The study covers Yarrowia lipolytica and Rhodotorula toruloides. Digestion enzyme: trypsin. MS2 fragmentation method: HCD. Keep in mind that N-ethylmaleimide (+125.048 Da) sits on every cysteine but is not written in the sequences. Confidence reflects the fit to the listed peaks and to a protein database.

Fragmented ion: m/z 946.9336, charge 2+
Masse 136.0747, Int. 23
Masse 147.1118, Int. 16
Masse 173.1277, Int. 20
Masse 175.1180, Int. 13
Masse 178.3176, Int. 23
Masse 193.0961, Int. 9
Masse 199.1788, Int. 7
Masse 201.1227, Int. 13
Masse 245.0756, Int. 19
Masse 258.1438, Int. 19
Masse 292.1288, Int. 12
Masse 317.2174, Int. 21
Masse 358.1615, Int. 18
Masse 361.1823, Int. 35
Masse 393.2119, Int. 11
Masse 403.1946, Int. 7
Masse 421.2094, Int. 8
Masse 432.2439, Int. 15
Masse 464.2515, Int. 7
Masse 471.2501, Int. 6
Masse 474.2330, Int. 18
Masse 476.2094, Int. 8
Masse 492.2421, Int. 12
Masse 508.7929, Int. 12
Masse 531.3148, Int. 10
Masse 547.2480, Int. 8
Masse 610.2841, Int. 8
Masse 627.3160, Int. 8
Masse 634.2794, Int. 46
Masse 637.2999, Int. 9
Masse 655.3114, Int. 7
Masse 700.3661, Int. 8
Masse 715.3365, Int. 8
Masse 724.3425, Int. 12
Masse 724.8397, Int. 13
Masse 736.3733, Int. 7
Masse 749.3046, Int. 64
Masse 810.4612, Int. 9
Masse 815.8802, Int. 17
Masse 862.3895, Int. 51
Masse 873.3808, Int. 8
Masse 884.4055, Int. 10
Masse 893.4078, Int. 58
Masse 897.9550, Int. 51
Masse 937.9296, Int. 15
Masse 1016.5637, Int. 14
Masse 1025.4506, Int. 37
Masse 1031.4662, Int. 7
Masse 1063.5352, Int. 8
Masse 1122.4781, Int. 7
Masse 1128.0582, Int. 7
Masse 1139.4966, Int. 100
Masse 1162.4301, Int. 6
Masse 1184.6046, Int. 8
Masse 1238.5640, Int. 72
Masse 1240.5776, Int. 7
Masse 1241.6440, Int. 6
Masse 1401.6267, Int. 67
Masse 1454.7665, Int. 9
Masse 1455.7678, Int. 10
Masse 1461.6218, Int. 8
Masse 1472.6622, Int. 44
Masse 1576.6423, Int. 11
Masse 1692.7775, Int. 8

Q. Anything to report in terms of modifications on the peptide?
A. Yes. Modification entry: deamidation on N11.

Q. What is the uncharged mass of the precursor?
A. A neutral mass of 1891.853 Da follows from (m/z − 1.00728) × 2.

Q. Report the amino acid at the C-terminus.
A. Arginine [R].

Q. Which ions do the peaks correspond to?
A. y1 = 175.1180, y3 = 361.1823, y4 = 476.2094, y5 = 547.2480, y6 = 634.2794, y7 = 749.3046, y8 = 862.3895, y9 = 1025.4506, y10 = 1139.4966, y11 = 1238.5640, y12 = 1401.6267, y13 = 1472.6622, b2 = 201.1227, b3 = 258.1438, b4 = 421.2094, b5 = 492.2421, b6 = 655.3114, y10-NH3 = 1122.4781, b4-H2O = 403.1946, b5-H2O = 474.2330, b6-H2O = 637.2999, b7-H2O = 736.3733, a2 = 173.1277, a4 = 393.2119, a5 = 464.2515, a6 = 627.3160, p-H2O(2+) = 937.9296, int GYA = 292.1288, Imm-Y = 136.0747

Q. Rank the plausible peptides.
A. SLGYAYVNYLN[Deamidated]SADGER (0.99)

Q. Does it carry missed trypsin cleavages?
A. No missed sites.

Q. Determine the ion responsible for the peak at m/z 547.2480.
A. The signal at m/z 547.2480 corresponds to y5, namely the last 5 residues (ADGER), charge 1+.

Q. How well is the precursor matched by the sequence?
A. With a calculated m/z of 946.9367, the error comes to -3.3 ppm.